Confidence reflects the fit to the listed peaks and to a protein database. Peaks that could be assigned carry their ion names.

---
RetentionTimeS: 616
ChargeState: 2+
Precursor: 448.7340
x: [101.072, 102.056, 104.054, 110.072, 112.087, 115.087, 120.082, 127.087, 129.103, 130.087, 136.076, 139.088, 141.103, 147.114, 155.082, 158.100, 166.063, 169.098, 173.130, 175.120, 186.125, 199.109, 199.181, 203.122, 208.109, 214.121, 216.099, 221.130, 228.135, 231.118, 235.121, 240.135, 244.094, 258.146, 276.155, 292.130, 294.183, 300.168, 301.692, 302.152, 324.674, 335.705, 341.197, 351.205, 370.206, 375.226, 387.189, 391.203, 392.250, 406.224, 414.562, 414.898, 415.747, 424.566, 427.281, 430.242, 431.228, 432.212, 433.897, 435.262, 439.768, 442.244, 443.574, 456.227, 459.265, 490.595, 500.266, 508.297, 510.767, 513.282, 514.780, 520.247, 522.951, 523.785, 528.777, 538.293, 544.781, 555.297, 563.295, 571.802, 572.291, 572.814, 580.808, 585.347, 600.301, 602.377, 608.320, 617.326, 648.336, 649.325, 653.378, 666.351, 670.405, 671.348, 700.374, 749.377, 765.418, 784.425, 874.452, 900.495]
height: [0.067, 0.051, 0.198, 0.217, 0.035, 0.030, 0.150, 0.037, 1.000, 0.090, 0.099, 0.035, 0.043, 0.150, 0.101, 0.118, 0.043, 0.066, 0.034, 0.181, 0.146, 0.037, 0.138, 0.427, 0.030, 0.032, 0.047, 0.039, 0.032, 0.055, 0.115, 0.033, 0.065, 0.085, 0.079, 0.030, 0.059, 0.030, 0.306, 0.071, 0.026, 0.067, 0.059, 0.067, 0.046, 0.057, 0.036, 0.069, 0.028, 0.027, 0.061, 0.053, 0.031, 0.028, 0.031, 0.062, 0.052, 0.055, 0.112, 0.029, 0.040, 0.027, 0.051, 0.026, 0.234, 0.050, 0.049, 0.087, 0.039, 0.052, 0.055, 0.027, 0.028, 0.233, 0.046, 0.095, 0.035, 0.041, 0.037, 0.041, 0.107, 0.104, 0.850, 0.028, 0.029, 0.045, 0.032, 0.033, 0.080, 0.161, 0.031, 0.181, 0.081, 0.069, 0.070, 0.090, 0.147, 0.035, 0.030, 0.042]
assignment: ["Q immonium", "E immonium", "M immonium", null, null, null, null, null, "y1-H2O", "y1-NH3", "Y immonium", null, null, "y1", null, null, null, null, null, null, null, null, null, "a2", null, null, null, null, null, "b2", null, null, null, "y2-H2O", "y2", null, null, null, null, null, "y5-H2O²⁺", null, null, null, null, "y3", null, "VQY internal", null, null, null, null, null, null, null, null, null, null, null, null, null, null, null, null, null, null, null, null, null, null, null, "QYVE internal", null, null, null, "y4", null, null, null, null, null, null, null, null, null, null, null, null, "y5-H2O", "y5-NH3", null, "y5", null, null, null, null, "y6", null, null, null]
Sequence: MVQYVEK
P(correct): 99%
Modifications: none; Elemental formula: C40H65N9O12S; Precursor mass error: +6.8 ppm; Matched intensity: 34%; Bond coverage: 6 of 6; Residues the ladder does not order: none

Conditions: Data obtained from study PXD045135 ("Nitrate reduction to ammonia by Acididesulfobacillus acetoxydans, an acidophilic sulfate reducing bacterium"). The biological material was derived from Acididesulfobacillus acetoxydans. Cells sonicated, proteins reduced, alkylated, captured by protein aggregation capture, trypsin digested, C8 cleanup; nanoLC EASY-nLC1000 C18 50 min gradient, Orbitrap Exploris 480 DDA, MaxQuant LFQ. Sample details: strain: DSM 29876; material: cells; medium: anoxic basal medium with glycerol and yeast extract; time: mid-exponential phase; treatment: nitrate as electron acceptor (20 mM nitrate). Digestion was done with trypsin. The spectra come from Orbitrap Exploris 480, and fragmentation was by HCD.